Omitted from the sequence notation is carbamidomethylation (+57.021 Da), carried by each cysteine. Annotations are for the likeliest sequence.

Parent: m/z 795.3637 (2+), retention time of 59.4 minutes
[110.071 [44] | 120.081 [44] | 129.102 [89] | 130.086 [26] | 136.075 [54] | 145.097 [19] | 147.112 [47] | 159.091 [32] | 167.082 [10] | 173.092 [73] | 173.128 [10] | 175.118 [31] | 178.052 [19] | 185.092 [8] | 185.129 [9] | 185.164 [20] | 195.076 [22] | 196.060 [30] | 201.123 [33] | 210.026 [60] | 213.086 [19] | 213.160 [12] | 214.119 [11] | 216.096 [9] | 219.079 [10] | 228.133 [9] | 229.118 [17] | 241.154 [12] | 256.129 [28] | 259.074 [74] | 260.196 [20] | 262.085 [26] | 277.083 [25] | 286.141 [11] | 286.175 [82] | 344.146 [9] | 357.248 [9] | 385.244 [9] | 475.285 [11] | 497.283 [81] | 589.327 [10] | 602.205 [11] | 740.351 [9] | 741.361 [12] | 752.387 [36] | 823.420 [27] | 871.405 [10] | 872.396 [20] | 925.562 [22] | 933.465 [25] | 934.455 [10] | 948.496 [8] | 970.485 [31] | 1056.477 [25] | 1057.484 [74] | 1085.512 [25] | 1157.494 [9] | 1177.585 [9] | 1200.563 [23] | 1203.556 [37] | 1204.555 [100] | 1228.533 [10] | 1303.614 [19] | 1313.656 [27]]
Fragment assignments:
| m/z | ion |
|---|---|
| 147.112 | y1+ +K |
| 260.196 | y2+ +L |
| 475.285 | y4+ +SQ |
| 589.327 | y5+ +N |
| 752.387 | y6+ +Y |
| 823.420 | y7+ +A |
| 970.485 | y8+ +F |
| 1085.512 | y9+ +D |
| 1200.563 | y10+ +D |
| 1313.656 | y11+ +L |
| 277.083 | b2+ +EM[Oxidation] |
| 129.102 | y1-H2O+ |
| 130.086 | y1-NH3+ |
| 213.086 | b2-CH4SO+ |
| 259.074 | b2-H2O+ |
| 602.205 | b5-H2O+ |
| 344.146 | int. LDD |
| 120.081 | imm. F |
| 136.075 | imm. Y |
Top hit: EM[Oxidation]LDDFAYNSQLK (secure)
Elemental formula: C69H104N16O25S; Monoisotopic mass: 1588.7079 Da; Precursor mass error: +3.1 ppm; Intensity explained: 35%; Bond coverage: 10 of 12
Likely also present: TALVFGQMNEPPGAR/2 at m/z 794.40, with b2+ 173.092, y1+ 175.118, b3+ 286.175, b4+ 385.244, y5+ 497.283, y8+ 871.405, y10+ 1056.477, y11+ 1203.556

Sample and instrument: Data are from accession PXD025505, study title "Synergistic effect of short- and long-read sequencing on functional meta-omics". The study compares short-read, long-read and hybrid metagenomic assemblies for gene and protein prediction. For one human fecal sample from a healthy volunteer, metatranscriptomic and metaproteomic data were used to check the metagenome-based protein predictions. The single metaproteomic run is searched against the predicted protein databases. Recorded for this sample: organism: human gut metagenome; material: feces; clinical group: healthy; extract: protein fraction from sequential DNA/RNA/protein extraction, in-gel tryptic digest. The digest was prepared with trypsin. Measurements were performed with Q Exactive HF as the instrument.